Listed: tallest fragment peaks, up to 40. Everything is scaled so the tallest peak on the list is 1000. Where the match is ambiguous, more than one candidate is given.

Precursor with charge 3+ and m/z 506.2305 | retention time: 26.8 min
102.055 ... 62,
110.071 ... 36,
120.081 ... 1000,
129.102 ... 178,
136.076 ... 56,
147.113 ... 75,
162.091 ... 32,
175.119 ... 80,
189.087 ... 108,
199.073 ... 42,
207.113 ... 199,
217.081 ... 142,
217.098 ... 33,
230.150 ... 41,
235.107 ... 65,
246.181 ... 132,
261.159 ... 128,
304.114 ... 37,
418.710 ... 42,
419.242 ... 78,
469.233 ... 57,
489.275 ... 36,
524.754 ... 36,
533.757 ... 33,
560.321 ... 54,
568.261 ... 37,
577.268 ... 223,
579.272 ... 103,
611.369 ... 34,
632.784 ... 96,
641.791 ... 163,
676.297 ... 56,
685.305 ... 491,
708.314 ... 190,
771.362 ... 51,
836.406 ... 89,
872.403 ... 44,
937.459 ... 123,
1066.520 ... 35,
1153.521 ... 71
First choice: FSESETKEC[+57.0215]PFR
P(correct): 0.99
Modified residues: carbamidomethylation on C9
Monoisotopic mass: 1515.6664 Da
Protein: Serpin B5 (SERPINB5, P36952)
Position in protein: 175-186
Species: Homo sapiens
Observed mass: 1515.670 Da
Order not fixed by the main ion series: P10-F11
Fragment ions: 102.055: immonium E, 120.081: immonium F, 175.119: y1, 189.087: int(SE-CO), 199.073: int(SE-H2O), 207.113: a2, 217.081: int(SE), 217.098: b2-H2O, 230.150: int(TK), 235.107: b2, 304.114: int(SES), 418.710: y6++, 419.242: y3, 469.233: y7++, 524.754: y8-H2O++, 533.757: y8++, 568.261: y9-H2O++, 577.268: y9++, 579.272: y4, 632.784: y10-H2O++, 641.791: y10++, 676.297: y11-H2O++, 685.305: y11++, 708.314: y5, 836.406: y6, 937.459: y7, 1066.520: y8, 1153.521: y9

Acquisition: Taxonomy: Homo sapiens. The digesting enzyme was trypsin. Precursors were fragmented using HCD.